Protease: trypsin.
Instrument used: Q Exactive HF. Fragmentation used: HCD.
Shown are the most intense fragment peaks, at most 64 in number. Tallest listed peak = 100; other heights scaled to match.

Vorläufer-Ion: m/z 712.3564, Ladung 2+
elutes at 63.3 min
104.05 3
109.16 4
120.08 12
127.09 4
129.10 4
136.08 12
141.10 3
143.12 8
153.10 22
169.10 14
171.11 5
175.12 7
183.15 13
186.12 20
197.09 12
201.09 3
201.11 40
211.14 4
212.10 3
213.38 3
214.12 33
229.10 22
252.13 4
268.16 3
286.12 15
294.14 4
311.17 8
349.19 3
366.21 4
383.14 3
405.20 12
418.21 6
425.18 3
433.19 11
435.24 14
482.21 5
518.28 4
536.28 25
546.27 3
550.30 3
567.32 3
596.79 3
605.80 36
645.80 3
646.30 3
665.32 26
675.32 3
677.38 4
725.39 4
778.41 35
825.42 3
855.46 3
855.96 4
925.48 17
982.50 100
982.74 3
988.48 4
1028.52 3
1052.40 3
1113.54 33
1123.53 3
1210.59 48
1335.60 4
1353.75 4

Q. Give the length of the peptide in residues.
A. Residue count: 12.

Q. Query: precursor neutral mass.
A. 1422.698 Da, where the mass equals 2 times (m/z − 1.00728).

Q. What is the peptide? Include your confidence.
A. VNPMGFLETPYR (confidence 0.99)

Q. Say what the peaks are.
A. 982.50: y8 | 1210.59: y10 | 201.11: int PM-CO | 605.80: y10^2 | 778.41: y6 | 1113.54: y9 | 214.12: b2 | 665.32: y5 | 536.28: y4 | 229.10: int PM | 186.12: a2 | 925.48: y7 | 286.12: int PMG | 435.24: y3 | 120.08: imm F | 197.09: b2-NH3 | 136.08: imm Y | 433.19: int PMGF | 311.17: b3 | 175.12: y1 | 418.21: y3-NH3 | 482.21: b5-NH3 | 294.14: b3-NH3 | 646.30: b6 | 212.10: int NP | 596.79: y10-H2O^2 | 425.18: b4-NH3 | 675.32: int PMGFLE | 104.05: imm M

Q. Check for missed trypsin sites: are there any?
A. The peptide contains none.

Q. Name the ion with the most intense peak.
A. m/z 982.50 = y8; the last 8 residues (GFLETPYR), charge 1+.

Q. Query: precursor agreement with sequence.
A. Expected m/z 712.3556; deviation +1.2 ppm.